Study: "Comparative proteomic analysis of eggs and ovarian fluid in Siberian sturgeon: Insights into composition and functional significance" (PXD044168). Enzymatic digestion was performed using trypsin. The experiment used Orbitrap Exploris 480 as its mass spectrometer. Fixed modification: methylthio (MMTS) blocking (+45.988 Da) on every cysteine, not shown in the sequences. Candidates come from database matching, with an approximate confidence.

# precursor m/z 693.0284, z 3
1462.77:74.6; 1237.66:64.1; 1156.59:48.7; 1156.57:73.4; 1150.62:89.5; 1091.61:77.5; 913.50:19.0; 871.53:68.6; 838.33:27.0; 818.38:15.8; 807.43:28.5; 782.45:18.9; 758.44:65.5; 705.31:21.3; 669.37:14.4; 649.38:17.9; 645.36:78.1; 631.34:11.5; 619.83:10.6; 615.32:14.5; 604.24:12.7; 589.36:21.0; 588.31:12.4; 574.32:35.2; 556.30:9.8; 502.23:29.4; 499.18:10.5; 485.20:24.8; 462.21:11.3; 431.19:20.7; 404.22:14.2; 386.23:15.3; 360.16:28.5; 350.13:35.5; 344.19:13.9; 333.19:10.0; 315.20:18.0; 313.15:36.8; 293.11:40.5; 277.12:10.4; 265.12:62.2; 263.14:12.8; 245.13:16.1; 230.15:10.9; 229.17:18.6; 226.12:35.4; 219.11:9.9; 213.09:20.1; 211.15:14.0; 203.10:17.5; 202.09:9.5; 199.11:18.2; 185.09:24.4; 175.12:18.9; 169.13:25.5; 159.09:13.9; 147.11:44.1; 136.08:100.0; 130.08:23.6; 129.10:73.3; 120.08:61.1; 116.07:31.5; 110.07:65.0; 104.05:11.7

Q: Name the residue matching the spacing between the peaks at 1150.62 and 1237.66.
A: The residue matching the gap of 87.04 is serine (S), residue mass 87.03.

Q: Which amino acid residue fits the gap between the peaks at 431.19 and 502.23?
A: Difference 71.04, in line with alanine (A) (residue mass 71.04).

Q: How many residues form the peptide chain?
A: It has 18 residues.

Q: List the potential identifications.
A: DPFAALPQSPFVLDEFKR
Certainty: 99%
Could also be: none found

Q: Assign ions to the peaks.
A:
- 120.08: imm F
- 175.12: y1
- 185.09: a2
- 213.09: b2
- 313.15: int PQS
- 360.16: b3
- 404.22: y6²⁺
- 431.19: b4
- 502.23: b5
- 615.32: b6
- 807.43: y6
- 1150.62: y9
- 1237.66: y10
- 1462.77: y12
Apparently also in the isolation window: YEGYLLAGLQEK [z=2] - b2 293.11, b3 350.13, y5 574.32, y7 758.44, y8 871.53, y10 1091.61